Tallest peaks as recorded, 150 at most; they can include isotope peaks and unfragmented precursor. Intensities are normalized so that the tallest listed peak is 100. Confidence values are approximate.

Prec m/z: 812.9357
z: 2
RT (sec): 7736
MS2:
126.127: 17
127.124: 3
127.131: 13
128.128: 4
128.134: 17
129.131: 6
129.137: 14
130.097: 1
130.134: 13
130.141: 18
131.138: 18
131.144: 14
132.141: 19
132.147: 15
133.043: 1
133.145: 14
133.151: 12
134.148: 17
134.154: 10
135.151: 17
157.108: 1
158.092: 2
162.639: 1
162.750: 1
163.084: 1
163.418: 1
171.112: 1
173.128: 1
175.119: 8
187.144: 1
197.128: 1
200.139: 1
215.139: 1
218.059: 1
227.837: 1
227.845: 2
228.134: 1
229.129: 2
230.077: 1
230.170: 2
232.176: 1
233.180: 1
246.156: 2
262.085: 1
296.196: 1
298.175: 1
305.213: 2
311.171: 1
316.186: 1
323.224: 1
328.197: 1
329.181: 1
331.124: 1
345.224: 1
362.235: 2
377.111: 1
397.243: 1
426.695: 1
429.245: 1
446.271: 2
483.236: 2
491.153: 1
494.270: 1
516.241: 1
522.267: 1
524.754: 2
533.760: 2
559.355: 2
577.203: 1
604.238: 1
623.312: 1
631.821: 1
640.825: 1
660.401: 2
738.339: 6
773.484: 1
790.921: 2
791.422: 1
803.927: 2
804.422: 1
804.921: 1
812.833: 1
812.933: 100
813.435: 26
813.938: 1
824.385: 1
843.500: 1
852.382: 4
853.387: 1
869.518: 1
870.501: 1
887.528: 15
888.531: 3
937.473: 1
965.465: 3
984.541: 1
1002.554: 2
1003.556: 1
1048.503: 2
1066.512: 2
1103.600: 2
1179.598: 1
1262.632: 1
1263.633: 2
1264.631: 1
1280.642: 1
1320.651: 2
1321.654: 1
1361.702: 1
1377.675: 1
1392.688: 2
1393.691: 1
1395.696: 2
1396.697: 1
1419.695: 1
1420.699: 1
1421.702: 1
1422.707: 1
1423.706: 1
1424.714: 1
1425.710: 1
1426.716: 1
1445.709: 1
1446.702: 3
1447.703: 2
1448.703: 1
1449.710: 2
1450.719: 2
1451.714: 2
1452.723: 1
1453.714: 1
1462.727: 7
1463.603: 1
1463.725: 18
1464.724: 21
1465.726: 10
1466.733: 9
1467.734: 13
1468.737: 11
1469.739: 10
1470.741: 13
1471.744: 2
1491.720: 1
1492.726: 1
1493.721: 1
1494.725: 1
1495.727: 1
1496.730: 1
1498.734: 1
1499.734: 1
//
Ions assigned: 175.119 (y1), 246.156 (y2), 345.224 (y3), 446.271 (y4), 559.355 (y5), 660.401 (y6), 773.484 (y7), 887.528 (y8), 1002.554 (y9), 1103.600 (y10), 1263.633 (y11), 362.235 (b1), 522.267 (b2), 623.312 (b3), 738.339 (b4), 852.382 (b5), 965.465 (b6), 1066.512 (b7), 1179.598 (b8), 1280.642 (b9), 157.108 (y1-H2O), 158.092 (y1-NH3), 229.129 (y2-NH3), 328.197 (y3-NH3), 429.245 (y4-NH3), 869.518 (y8-H2O), 870.501 (y8-NH3), 984.541 (y9-H2O), 1048.503 (b7-H2O), 1262.632 (b9-H2O), 1361.702 (b10-H2O), 494.270 (a2), 824.385 (a5), 937.473 (a6), 803.927 (prec-H2O++), 812.933 (prec++), 298.175 (internal TLT-H2O), 311.171 (internal NLT-H2O), 316.186 (internal TLT), 329.181 (internal NLT), 331.124 (internal TDN), 377.111 (internal C[Carbamidomethyl]TD), 491.153 (internal C[Carbamidomethyl]TDN), 133.043 (imm C(cam)), 305.213 (intact tag), 126.127 (reporter ion), 127.124 (reporter ion), 127.131 (reporter ion), 128.128 (reporter ion), 128.134 (reporter ion), 129.131 (reporter ion), 129.137 (reporter ion), 130.134 (reporter ion), 130.141 (reporter ion), 131.138 (reporter ion), 131.144 (reporter ion), 132.141 (reporter ion), 132.147 (reporter ion), 133.145 (reporter ion), 133.151 (reporter ion), 134.148 (reporter ion), 134.154 (reporter ion), 135.151 (reporter ion), 804.422 (prec-H2O++ M+1), 804.921 (prec-H2O++ M+2), 813.435 (prec++ M+1), 813.938 (prec++ M+2), 853.387 (b5 M+1), 888.531 (y8 M+1), 1003.556 (y9 M+1), 1264.631 (y11 M+1)
Likeliest peptide: [TMTpro]-GC[Carbamidomethyl]TDNLTLTVAR - 99%
Modified residues: a TMTpro tag on the N-terminus and carbamidomethylation on C2
Chemical formula: C61[13C]7H118N18[15N]2O23S
Calculated monoisotopic mass: 1623.8575 Da
Precursor mass error: -0.4 ppm
Bond coverage: 11 of 11
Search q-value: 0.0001
From protein: PDZ and LIM domain protein 1 (PDLIM1, O00151)
Protein positions: 72-83

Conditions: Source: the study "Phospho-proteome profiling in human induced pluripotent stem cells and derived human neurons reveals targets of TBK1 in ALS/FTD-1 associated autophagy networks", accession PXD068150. The sample derives from Homo sapiens. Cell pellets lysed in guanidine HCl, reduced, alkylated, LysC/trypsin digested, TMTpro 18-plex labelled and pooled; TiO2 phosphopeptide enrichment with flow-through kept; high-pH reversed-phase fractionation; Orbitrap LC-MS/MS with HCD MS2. Conditions of this sample: method: TMTpro 18-plex, Orbitrap HCD MS2. Peptides were generated by digestion with trypsin. The data were collected using HCD fragmentation.